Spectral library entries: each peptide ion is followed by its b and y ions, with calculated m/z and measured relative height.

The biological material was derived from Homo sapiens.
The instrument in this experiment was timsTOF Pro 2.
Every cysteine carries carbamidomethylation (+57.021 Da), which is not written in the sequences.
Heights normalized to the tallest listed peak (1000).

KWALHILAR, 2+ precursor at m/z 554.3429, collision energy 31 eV
- mz: 472.324, int: 619 y(4)+
- mz: 499.303, int: 312 b(4)+
- mz: 609.383, int: 312 y(5)+
- mz: 636.362, int: 402 b(5)+
- mz: 722.467, int: 450 y(6)+
- mz: 793.504, int: 1000 y(7)+
- mz: 933.567, int: 841 b(8)+
- mz: 979.584, int: 360 y(8)+

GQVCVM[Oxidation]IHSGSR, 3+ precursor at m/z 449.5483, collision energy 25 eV
- mz: 272.135, int: 1000 y(5)++
- mz: 319.172, int: 344 y(3)+
- mz: 406.204, int: 669 y(4)+
- mz: 531.745, int: 694 y(9)++
- mz: 543.247, int: 438 b(10)++
- mz: 543.263, int: 625 y(5)+
- mz: 656.347, int: 481 y(6)+
- mz: 803.383, int: 519 y(7)+
- mz: 804.374, int: 725 b(7)+
- mz: 902.451, int: 375 y(8)+

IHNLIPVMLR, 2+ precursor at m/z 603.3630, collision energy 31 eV
- mz: 251.150, int: 643 b(2)+
- mz: 365.193, int: 538 b(3)+
- mz: 419.243, int: 438 y(3)+
- mz: 478.277, int: 643 b(4)+
- mz: 591.361, int: 368 b(5)+
- mz: 615.365, int: 1000 y(5)+
- mz: 728.449, int: 181 y(6)+
- mz: 841.533, int: 421 y(7)+
- mz: 955.576, int: 538 y(8)+
- mz: 1092.635, int: 64 y(9)+

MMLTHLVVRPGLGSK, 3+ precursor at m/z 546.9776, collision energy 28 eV
- mz: 263.088, int: 124 b(2)+
- mz: 376.172, int: 208 b(3)+
- mz: 456.785, int: 480 y(9)++
- mz: 477.220, int: 25 b(4)+
- mz: 513.327, int: 354 y(10)++
- mz: 541.304, int: 323 b(9)++
- mz: 581.856, int: 587 y(11)++
- mz: 614.279, int: 385 b(5)+
- mz: 632.380, int: 1000 y(12)++
- mz: 688.922, int: 635 y(13)++
- mz: 714.426, int: 250 y(7)+
- mz: 727.363, int: 157 b(6)+
- mz: 746.910, int: 609 b(14)++
- mz: 754.443, int: 489 y(14)++
- mz: 813.494, int: 174 y(8)+
- mz: 912.562, int: 261 y(9)+
- mz: 1025.647, int: 132 y(10)+

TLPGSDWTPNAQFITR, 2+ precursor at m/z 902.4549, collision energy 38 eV
- mz: 369.213, int: 1000 b(4)+
- mz: 456.245, int: 646 b(5)+
- mz: 536.319, int: 631 y(4)+
- mz: 571.272, int: 516 b(6)+
- mz: 757.352, int: 177 b(7)+
- mz: 849.458, int: 669 y(7)+
- mz: 858.399, int: 785 b(8)+
- mz: 946.510, int: 677 y(8)+
- mz: 1047.558, int: 546 y(9)+
- mz: 1233.637, int: 469 y(10)+
- mz: 1435.696, int: 308 y(12)+

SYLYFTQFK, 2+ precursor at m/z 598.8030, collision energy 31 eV
- mz: 251.103, int: 669 b(2)+
- mz: 294.181, int: 616 y(2)+
- mz: 364.187, int: 821 b(3)+
- mz: 422.240, int: 537 y(3)+
- mz: 523.287, int: 775 y(4)+
- mz: 527.250, int: 397 b(4)+
- mz: 670.356, int: 781 y(5)+
- mz: 775.366, int: 517 b(6)+
- mz: 833.419, int: 1000 y(6)+
- mz: 946.503, int: 662 y(7)+
- mz: 1109.567, int: 616 y(8)+

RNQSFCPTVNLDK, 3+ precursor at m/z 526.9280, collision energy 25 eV
- mz: 271.151, int: 362 b(2)+
- mz: 393.721, int: 500 y(7)++
- mz: 399.210, int: 408 b(3)+
- mz: 486.242, int: 196 b(4)+
- mz: 489.267, int: 485 y(4)+
- mz: 588.335, int: 250 y(5)+
- mz: 633.310, int: 1000 b(5)+
- mz: 689.383, int: 281 y(6)+
- mz: 786.436, int: 350 y(7)+
- mz: 793.341, int: 238 b(6)+
- mz: 946.466, int: 173 y(8)+

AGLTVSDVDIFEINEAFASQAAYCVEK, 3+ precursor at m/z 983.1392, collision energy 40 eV
- mz: 343.198, int: 373 b(4)+
- mz: 442.266, int: 1000 b(5)+
- mz: 535.254, int: 399 y(4)+
- mz: 698.318, int: 595 y(5)+
- mz: 769.355, int: 320 y(6)+
- mz: 840.392, int: 529 y(7)+
- mz: 850.901, int: 248 y(15)++
- mz: 858.420, int: 366 b(9)+
- mz: 968.451, int: 314 y(8)+
- mz: 971.504, int: 425 b(10)+
- mz: 1055.483, int: 65 y(9)+
- mz: 1118.573, int: 183 b(11)+
- mz: 1126.520, int: 196 y(10)+
- mz: 1247.615, int: 399 b(12)+
- mz: 1273.588, int: 301 y(11)+
- mz: 1344.625, int: 379 y(12)+
- mz: 1603.785, int: 137 b(15)+

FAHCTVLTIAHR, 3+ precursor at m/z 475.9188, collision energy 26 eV
- mz: 248.653, int: 615 y(4)++
- mz: 312.178, int: 316 y(2)+
- mz: 356.172, int: 346 b(3)+
- mz: 358.663, int: 423 b(6)++
- mz: 383.215, int: 457 y(3)+
- mz: 465.729, int: 517 b(8)++
- mz: 496.299, int: 1000 y(4)+
- mz: 516.202, int: 201 b(4)+
- mz: 535.792, int: 744 y(9)++
- mz: 597.347, int: 453 y(5)+
- mz: 604.322, int: 184 y(10)++
- mz: 617.250, int: 385 b(5)+
- mz: 639.840, int: 423 y(11)++
- mz: 710.431, int: 231 y(6)+
- mz: 716.318, int: 581 b(6)+
- mz: 829.403, int: 333 b(7)+
- mz: 910.547, int: 47 y(8)+
- mz: 1043.534, int: 282 b(9)+

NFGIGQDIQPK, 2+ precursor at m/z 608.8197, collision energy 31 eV
- mz: 244.166, int: 451 y(2)+
- mz: 262.119, int: 490 b(2)+
- mz: 319.140, int: 762 b(3)+
- mz: 372.224, int: 777 y(3)+
- mz: 432.224, int: 325 b(4)+
- mz: 485.308, int: 175 y(4)+
- mz: 600.335, int: 553 y(5)+
- mz: 617.304, int: 359 b(6)+
- mz: 728.394, int: 490 y(6)+
- mz: 732.331, int: 281 b(7)+
- mz: 785.415, int: 1000 y(7)+
- mz: 845.415, int: 354 b(8)+
- mz: 898.499, int: 311 y(8)+
- mz: 955.521, int: 888 y(9)+
- mz: 973.474, int: 243 b(9)+
- mz: 1102.589, int: 170 y(10)+

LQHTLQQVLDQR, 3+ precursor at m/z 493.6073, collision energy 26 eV
- mz: 303.178, int: 516 y(2)+
- mz: 361.203, int: 1000 b(6)++
- mz: 418.204, int: 523 y(3)+
- mz: 425.233, int: 804 b(7)++
- mz: 480.257, int: 477 b(4)+
- mz: 531.289, int: 464 y(4)+
- mz: 593.341, int: 791 b(5)+
- mz: 619.336, int: 614 y(10)++
- mz: 721.399, int: 464 b(6)+
- mz: 758.416, int: 464 y(6)+
- mz: 849.458, int: 386 b(7)+
- mz: 948.526, int: 634 b(8)+

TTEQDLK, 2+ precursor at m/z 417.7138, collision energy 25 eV
- mz: 375.224, int: 570 y(3)+
- mz: 503.282, int: 629 y(4)+
- mz: 575.231, int: 667 b(5)+
- mz: 632.325, int: 1000 y(5)+
- mz: 733.373, int: 467 y(6)+

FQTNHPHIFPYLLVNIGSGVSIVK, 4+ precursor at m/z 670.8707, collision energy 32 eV
- mz: 446.297, int: 678 y(4)+
- mz: 561.778, int: 638 b(9)++
- mz: 602.387, int: 447 y(6)+
- mz: 610.304, int: 737 b(10)++
- mz: 691.836, int: 612 b(11)++
- mz: 746.441, int: 763 y(8)+
- mz: 748.378, int: 1000 b(12)++
- mz: 804.920, int: 171 b(13)++
- mz: 854.454, int: 704 b(14)++
- mz: 859.525, int: 408 y(9)+
- mz: 911.475, int: 585 b(15)++
- mz: 973.568, int: 460 y(10)+
- mz: 1122.548, int: 678 b(9)+